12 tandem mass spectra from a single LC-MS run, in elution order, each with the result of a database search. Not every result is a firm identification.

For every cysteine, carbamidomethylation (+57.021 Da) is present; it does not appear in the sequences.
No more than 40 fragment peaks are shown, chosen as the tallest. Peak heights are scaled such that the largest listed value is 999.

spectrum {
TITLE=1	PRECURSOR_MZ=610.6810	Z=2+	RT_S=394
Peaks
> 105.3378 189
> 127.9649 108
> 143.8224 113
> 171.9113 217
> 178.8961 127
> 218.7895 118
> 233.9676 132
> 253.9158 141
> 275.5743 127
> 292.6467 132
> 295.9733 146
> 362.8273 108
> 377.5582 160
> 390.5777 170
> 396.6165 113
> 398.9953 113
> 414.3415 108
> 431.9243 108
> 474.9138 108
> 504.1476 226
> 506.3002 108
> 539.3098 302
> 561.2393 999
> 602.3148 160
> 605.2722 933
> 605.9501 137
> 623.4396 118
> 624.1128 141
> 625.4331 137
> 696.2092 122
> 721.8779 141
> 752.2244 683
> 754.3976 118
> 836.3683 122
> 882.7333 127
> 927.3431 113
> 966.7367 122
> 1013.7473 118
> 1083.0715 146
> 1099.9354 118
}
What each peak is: none made
Assignment: unassigned

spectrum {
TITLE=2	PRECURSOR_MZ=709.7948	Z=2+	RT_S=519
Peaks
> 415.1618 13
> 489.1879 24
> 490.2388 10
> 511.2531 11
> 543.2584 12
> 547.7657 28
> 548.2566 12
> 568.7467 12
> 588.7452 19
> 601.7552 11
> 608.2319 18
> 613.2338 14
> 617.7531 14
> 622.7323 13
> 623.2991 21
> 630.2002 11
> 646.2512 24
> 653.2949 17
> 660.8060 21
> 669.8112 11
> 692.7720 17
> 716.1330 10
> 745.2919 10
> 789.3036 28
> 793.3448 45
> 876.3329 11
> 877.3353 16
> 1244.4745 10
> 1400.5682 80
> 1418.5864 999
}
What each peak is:
  489.1879 y3
  543.2584 b5
  608.2319 y9-H2O 2+
  622.7323 b10 2+
  660.8060 parent-H3PO4 2+
  789.3036 y5
  793.3448 b7
  876.3329 y6
  1244.4745 b10
  1418.5864 parent
Assignment: KGNNESYHY[Phospho]AR, probability 85%
Formula: C57H84N19O22P; Monoisotopic mass: 1417.5776 Da

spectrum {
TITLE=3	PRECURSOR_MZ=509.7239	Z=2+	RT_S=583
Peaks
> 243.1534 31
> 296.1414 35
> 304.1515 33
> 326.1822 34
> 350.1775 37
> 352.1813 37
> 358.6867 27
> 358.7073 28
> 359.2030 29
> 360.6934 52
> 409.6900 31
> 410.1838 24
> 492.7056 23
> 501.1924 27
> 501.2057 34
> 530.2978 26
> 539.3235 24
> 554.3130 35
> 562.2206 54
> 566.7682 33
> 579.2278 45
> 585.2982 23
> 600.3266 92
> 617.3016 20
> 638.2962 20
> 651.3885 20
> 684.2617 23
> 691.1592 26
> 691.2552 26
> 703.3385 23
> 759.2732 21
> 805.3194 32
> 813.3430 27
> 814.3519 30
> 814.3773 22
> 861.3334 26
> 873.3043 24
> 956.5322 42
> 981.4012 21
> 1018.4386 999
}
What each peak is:
  243.1534 y4 2+
  501.2057 parent-NH3 2+
  600.3266 y5
  813.3430 y7-NH3
  1018.4386 parent
Assignment: GMDDDRGPR, probability 45%

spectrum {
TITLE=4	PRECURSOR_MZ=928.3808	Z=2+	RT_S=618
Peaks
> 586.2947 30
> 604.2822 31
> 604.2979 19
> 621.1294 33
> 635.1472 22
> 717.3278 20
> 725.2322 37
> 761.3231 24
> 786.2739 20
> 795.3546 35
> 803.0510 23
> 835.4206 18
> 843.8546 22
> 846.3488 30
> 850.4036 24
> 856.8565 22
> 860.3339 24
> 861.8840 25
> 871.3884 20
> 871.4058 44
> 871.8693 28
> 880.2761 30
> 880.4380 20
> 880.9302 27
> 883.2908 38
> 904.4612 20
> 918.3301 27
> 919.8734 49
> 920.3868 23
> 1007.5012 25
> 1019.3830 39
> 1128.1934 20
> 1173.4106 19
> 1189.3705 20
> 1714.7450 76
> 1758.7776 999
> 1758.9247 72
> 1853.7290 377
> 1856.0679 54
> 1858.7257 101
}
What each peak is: none made
Assignment: unidentified

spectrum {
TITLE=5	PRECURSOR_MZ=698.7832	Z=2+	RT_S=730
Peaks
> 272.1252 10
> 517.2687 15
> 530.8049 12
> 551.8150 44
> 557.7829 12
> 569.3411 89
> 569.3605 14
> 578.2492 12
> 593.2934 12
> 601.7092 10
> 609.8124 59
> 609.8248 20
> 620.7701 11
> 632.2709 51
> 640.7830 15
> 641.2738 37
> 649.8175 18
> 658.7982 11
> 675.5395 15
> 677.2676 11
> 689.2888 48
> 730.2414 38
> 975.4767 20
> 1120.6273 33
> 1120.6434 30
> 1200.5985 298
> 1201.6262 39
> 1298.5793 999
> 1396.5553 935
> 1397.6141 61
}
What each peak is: none made
Assignment: unidentified

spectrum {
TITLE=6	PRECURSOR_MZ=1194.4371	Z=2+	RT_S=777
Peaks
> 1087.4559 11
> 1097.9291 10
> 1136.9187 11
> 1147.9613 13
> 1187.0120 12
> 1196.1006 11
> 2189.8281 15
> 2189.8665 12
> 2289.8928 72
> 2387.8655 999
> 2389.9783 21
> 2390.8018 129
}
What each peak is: none made
Assignment: not identified

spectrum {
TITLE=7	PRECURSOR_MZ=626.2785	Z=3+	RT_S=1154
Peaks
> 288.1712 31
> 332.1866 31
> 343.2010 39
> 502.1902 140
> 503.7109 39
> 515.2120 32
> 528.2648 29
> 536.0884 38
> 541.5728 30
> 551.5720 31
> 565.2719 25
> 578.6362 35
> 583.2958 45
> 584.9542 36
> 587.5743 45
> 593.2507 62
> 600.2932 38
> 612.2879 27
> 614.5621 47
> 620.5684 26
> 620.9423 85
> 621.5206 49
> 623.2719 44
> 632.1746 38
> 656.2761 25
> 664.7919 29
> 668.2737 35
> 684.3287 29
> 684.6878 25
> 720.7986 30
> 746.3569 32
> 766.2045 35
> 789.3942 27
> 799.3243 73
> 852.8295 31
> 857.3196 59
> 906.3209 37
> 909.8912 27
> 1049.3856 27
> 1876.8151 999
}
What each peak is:
  502.1902 y7 2+
  656.2761 b10-NH3 2+
  664.7919 b10 2+
  668.2737 y10 2+
  746.3569 b6
  906.3209 y6
  1876.8151 parent
Assignment: RQQEGFKPNY[Phospho]MENR, probability 90%
Formula: C76H118N25O27PS; Monoisotopic mass: 1875.8087 Da

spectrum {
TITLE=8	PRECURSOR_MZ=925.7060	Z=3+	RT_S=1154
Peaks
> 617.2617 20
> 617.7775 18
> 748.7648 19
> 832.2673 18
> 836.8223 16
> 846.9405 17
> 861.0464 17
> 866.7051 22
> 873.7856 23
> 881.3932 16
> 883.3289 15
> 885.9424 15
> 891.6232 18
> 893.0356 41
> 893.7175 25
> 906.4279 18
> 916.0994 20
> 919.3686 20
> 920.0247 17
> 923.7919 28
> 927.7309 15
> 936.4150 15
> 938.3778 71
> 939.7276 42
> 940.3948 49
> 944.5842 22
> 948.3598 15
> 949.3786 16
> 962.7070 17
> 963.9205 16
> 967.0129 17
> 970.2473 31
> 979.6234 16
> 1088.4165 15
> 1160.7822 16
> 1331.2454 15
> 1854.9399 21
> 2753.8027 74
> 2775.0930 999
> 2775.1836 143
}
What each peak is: none made
Assignment: unassigned

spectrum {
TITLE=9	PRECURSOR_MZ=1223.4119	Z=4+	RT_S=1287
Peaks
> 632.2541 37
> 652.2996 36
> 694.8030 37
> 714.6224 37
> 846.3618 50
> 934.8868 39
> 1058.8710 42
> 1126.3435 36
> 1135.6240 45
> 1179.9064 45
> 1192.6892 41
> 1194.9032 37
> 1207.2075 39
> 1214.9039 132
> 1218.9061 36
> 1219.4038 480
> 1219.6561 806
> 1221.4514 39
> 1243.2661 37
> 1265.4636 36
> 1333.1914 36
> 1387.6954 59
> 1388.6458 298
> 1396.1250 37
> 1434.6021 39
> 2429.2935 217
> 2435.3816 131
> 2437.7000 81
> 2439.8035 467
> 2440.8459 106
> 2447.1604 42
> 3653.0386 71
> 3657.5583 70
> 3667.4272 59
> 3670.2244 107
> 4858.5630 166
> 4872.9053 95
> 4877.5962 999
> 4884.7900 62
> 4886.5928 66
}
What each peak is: none made
Assignment: none found

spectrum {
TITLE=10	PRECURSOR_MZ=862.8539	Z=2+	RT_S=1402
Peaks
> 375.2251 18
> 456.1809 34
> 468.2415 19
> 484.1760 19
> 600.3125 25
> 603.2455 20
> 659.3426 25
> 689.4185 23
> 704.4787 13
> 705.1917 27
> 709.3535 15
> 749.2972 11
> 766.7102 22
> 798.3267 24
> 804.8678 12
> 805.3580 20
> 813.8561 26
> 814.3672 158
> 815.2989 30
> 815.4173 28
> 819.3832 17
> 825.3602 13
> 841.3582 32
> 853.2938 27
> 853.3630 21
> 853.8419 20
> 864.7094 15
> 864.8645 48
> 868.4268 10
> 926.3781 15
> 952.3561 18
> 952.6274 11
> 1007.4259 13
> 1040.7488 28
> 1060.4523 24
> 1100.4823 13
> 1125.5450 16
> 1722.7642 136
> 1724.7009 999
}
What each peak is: none made
Assignment: no confident match

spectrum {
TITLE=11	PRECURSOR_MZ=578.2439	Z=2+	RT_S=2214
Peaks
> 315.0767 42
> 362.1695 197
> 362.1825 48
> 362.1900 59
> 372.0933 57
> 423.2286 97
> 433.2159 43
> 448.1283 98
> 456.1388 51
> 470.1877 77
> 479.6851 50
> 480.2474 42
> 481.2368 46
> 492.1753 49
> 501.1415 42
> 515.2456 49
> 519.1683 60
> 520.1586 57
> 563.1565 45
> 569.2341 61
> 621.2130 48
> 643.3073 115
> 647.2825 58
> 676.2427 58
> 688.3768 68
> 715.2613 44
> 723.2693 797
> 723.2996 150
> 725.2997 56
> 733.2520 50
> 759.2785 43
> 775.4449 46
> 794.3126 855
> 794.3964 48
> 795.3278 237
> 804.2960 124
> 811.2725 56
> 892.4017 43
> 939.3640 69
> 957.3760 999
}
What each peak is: none made
Assignment: unidentified

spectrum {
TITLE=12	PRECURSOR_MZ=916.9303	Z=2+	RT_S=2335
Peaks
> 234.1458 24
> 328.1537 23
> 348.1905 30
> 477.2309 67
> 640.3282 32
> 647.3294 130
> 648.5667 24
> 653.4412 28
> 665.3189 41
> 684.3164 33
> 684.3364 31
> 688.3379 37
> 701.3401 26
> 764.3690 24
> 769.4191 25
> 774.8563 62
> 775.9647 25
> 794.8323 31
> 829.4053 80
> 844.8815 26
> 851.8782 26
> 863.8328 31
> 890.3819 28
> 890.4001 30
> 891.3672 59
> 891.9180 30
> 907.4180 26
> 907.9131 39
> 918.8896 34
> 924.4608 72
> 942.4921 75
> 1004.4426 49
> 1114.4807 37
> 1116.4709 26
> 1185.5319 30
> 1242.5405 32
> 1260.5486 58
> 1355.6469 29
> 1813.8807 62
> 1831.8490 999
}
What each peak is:
  234.1458 y2
  348.1905 y3
  477.2309 y4
  647.3294 y6
  684.3164 b7-NH3
  701.3401 b7
  829.4053 b8
  890.3819 y7
  907.4180 parent-H2O 2+
  907.9131 parent-NH3 2+
  924.4608 b9-H2O
  942.4921 b9
  1114.4807 y9-NH3
  1185.5319 b10
  1242.5405 b11
  1260.5486 y10
  1355.6469 b12
  1831.8490 parent
Assignment: GNLSSLEQIY[Phospho]GLENSK isolated at M+1, probability 90%
Formula: C75H123N20O31P; Monoisotopic mass: 1830.8401 Da

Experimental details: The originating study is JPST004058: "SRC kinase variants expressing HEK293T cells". Sample source (organism): Homo sapiens. Recorded for this sample: strain: HEK293T; material: cell lysate; extract: TiO2 phosphopeptide enrichment. The digestion used trypsin.